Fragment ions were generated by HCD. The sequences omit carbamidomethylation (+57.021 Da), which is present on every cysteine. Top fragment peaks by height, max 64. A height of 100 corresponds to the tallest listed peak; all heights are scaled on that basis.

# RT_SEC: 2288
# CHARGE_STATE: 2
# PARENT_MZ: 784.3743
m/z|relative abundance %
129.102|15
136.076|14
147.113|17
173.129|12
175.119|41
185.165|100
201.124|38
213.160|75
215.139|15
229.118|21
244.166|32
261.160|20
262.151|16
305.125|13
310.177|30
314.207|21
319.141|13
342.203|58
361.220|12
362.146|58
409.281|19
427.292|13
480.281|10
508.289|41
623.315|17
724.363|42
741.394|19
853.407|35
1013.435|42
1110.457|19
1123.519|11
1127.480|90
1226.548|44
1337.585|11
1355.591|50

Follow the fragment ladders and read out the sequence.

From precursor m/z 784.3743 and charge 2+, the neutral mass comes to 1566.734 Da.

The y series is read from the C-terminus and starts from water plus a proton (19.018):
y1 175.119: +156.101 = R
y2 262.151: +87.032 = S
y3 361.220: +99.069 = V
y4 508.289: +147.069 = F
y5 623.315: +115.026 = D
y6 724.363: +101.048 = T
y7 853.407: +129.044 = E
y8 1013.435: +160.028 = C(+57.02)
y9 1127.480: +114.045 = N
y10 1226.548: +99.068 = V
y11 1355.591: +129.043 = E
MH+ - last y ion: 212.15 = maybe L/I + V; order not shown

Stepping through the b ions from the N-terminus, beginning from a proton (1.007):
b2 213.160: +212.153 = maybe L/I + V; order not shown
b3 342.203: +129.043 = E

So far the sequence reads [gap 212.153]EVNCETDFVSR, with masses in place of the unread parts.

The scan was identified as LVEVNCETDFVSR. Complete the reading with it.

- LV: calculated 212.152, observed 212.153
The peptide's calculated mass is 1566.735 Da.

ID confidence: 99%
Interpreted peaks: 175.119 is y1, 185.165 is a2, 201.124 is internal VE-CO, 213.160 is b2, 229.118 is internal VE, 262.151 is y2, 314.207 is a3, 342.203 is b3, 361.220 is y3, 508.289 is y4, 623.315 is y5, 724.363 is y6, 853.407 is y7, 1013.435 is y8, 1110.457 is y9-NH3, 1127.480 is y9, 1226.548 is y10, 1337.585 is y11-H2O, 1355.591 is y11